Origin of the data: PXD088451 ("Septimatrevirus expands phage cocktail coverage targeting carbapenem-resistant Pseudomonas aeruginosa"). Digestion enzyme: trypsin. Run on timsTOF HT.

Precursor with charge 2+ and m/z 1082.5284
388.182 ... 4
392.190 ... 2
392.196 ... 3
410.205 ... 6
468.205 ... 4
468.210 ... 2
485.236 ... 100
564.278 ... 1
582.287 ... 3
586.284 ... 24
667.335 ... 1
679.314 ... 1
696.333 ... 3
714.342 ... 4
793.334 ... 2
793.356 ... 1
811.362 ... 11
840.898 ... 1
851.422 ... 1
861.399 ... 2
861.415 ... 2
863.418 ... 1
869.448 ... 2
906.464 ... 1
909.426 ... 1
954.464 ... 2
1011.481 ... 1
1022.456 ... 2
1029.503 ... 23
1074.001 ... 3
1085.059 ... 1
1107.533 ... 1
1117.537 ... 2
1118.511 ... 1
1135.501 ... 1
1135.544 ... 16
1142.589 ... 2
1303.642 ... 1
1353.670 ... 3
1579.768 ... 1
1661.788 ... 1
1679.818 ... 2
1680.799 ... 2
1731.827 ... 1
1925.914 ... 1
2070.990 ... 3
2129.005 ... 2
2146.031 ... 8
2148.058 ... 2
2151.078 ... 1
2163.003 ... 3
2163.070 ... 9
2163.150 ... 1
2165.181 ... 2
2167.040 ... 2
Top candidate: TYGFLNDPNLPAFQTPPSQG - near certain, 99%
Formula: C99H142N24O31
Error: +6.9 ppm
Share of listed intensity explained: 78%
Bonds covered: 10 of 19
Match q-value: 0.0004
Peptide ends: one end was not made by the enzyme
Fragment matches:
* 485.236 = y5
* 586.284 = y6
* 1029.503 = y10
* 1135.544 = b10
* 811.362 = b7
* 410.205 = int. PPSQ
* 388.182 = y4
* 714.342 = y7
* 2070.990 = b19-H2O
* 696.333 = b6
* 1353.670 = y13
* 582.287 = b5
* 1074.001 = precursor-NH3++
* 468.210 = y5-NH3
* 1117.537 = b10-H2O
* 1022.456 = b9
* 1142.589 = y11
* 1679.818 = b15
* 861.415 = y8
* 1661.788 = b15-H2O
* 1011.481 = y10-H2O
* 1303.642 = b12
* 1118.511 = b10-NH3
* 679.314 = b6-NH3
* 564.278 = b5-H2O
* 793.356 = b7-H2O